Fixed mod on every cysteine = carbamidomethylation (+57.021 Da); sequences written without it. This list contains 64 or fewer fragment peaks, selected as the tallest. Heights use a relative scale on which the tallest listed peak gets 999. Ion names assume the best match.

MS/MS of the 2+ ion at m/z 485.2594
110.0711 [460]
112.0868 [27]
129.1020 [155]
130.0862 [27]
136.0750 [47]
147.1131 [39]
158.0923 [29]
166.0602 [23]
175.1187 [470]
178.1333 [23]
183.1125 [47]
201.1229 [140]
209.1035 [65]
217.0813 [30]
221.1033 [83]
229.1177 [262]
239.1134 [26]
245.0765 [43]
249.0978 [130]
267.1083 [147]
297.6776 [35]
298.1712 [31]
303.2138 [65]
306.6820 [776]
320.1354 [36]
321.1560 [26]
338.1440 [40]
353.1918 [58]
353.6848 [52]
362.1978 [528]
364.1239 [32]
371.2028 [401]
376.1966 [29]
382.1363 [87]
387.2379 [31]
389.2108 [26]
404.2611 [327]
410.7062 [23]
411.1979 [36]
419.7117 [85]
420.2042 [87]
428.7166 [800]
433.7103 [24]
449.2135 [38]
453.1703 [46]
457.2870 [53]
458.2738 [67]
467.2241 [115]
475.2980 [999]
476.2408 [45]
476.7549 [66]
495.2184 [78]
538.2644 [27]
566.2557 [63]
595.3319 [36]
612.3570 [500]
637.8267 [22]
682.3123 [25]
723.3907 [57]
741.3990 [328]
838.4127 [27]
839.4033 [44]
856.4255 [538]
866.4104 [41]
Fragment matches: y1 = 175.12, y2 = 303.21, y3 = 404.26, y4 = 475.30, y5 = 612.36, y5++ = 306.68, y6 = 741.40, y6++ = 371.20, y7 = 856.43, y7++ = 428.72, b2 = 229.12, b4 = 495.22, b5 = 566.26, y1-NH3 = 158.09, y3-NH3 = 387.24, y4-H2O = 457.29, y4-NH3 = 458.27, y5-NH3 = 595.33, y5-H2O++ = 297.68, y5-NH3++ = 298.17, y6-H2O = 723.39, y6-H2O++ = 362.20, y7-H2O = 838.41, y7-NH3 = 839.40, y7-H2O++ = 419.71, y7-NH3++ = 420.20, a2 = 201.12, a4 = 467.22, a5 = 538.26, internal HA = 209.10, internal DE-CO = 217.08, internal EH-CO = 239.11, internal DE = 245.08, internal EH-H2O = 249.10, internal EH = 267.11, internal EHA-H2O = 320.14, internal EHA = 338.14, internal DEH-H2O = 364.12, internal DEH = 382.14, internal DEHA = 453.17, immonium H = 110.07, immonium R-NH3 = 112.09
Candidate sequences:
- IDEHATKR 0.99
Chemical formula: C40H68N14O14
Monoisotopic mass: 968.5039 Da
Precursor mass error: +0.3 ppm
Intensity explained: 90%
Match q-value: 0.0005
Protein's organism: Mus musculus
Observed mass: 968.504 Da
Stretches of unproven order: none

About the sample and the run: Species sampled: Mus musculus. Protein digestion was performed with trypsin. Spectra were acquired by HCD fragmentation; the instrument was Orbitrap Exploris 480.